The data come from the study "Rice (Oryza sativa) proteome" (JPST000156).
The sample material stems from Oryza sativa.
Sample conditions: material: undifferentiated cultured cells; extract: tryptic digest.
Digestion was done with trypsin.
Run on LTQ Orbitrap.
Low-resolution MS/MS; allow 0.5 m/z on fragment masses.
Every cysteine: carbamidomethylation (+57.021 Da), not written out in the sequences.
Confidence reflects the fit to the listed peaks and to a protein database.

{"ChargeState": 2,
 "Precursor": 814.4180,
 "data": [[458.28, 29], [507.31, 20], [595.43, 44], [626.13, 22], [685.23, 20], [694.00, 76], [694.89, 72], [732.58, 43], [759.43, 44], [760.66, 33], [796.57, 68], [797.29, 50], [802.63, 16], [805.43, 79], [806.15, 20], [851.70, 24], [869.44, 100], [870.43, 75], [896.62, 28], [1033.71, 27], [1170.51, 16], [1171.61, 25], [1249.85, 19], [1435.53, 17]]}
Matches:
  IKHQHDHHHSPVR	99%
Chemical formula: C70H106N28O18
Precursor mass error: -1.6 ppm
Cleavages seen: 7 of 12
Neutral mass: 1626.821 Da
Assignments: 458.28 = y4; 507.31 = b4; 595.43 = y5; 694.00 = y11²⁺; 732.58 = y6; 759.43 = b6; 805.43 = prec-H2O²⁺; 869.44 = y7; 896.62 = b7; 1033.71 = b8; 1170.51 = b9; 1249.85 = y10